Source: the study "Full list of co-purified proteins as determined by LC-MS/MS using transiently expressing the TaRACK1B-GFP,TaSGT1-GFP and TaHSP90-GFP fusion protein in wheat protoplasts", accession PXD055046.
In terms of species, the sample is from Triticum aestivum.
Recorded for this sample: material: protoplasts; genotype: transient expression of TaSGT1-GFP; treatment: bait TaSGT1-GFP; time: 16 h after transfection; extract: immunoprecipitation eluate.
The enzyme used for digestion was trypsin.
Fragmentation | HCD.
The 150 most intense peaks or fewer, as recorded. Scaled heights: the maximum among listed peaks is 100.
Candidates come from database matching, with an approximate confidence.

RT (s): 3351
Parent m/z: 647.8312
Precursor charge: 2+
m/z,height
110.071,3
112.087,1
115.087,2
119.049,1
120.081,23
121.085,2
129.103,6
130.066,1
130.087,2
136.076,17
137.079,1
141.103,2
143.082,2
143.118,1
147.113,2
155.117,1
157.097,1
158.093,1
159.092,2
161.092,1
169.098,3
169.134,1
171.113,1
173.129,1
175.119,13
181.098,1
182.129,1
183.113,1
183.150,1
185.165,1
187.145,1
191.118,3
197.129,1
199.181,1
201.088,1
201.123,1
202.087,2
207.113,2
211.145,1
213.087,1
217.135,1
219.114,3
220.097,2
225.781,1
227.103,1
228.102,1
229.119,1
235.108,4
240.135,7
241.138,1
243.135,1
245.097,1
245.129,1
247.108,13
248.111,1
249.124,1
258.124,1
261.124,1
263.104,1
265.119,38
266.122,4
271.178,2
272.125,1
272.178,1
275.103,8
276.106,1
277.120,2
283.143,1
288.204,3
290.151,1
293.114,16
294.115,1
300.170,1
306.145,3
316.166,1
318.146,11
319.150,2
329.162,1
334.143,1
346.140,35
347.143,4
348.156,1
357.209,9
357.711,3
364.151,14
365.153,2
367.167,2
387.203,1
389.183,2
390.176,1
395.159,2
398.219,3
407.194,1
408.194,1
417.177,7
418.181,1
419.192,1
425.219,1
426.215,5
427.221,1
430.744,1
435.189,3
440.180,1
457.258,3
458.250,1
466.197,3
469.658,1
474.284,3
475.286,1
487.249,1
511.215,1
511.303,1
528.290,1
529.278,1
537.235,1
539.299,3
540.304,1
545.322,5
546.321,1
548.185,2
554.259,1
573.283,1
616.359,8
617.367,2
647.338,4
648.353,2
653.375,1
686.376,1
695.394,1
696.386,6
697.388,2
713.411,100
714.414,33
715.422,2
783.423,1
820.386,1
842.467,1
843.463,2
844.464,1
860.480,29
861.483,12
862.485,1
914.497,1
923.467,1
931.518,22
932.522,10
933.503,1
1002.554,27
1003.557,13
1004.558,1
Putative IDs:
1. EYAAFPAAWLR: firm, 99%
Modified residues: none
Elemental formula: C63H87N15O15
Intensity explained: 82%
Bonds covered: 9 of 10
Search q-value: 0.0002
Precursor neutral mass: 1293.648 Da
Residues the ladder does not order: E1-Y2
Matched peaks:
Imm-R-17: 112.087
internal AA-28: 115.087
Imm-F: 120.081
Imm-F isotope: 121.085
Imm-Y: 136.076
Imm-Y isotope: 137.079
internal PA-28: 141.103
internal AA: 143.082
y1-17: 158.093
Imm-W: 159.092
internal PA: 169.098
y1: 175.119
internal AF-28: 191.118
internal YA-28: 207.113
internal FP-28: 217.135
internal AF: 219.114
internal YA: 235.108
internal PAA: 240.135
internal PAA isotope: 241.138
internal FP: 245.129
internal AW: 258.124
a2: 265.119
a2 isotope: 266.122
y2-17: 271.178
b2-18: 275.103
b2-18 isotope: 276.106
y2: 288.204
internal AAF: 290.151
b2: 293.114
b2 isotope: 294.115
y5-17^2: 300.170
internal YAA: 306.145
internal AFP: 316.166
internal AAW: 329.162
b3-18: 346.140
b3-18 isotope: 347.143
y6^2: 357.209
y6^2 isotope: 357.711
b3: 364.151
b3 isotope: 365.153
internal AAFP: 387.203
a4: 407.194
b4-18: 417.177
b4-18 isotope: 418.181
internal PAAW: 426.215
internal PAAW isotope: 427.221
y7^2: 430.744
b4: 435.189
y3-17: 457.258
y3: 474.284
y3 isotope: 475.286
y4-17: 528.290
internal PAAWL: 539.299
internal PAAWL isotope: 540.304
y4: 545.322
y4 isotope: 546.321
y5: 616.359
y5 isotope: 617.367
y6-17: 696.386
y6-17 isotope: 697.388
y6: 713.411
y6 isotope: 714.414
y6 2nd isotope: 715.422
y7: 860.480
y7 isotope: 861.483
y7 2nd isotope: 862.485
y8-17: 914.497
y8: 931.518
y8 isotope: 932.522
y9: 1002.554
y9 isotope: 1003.557
y9 2nd isotope: 1004.558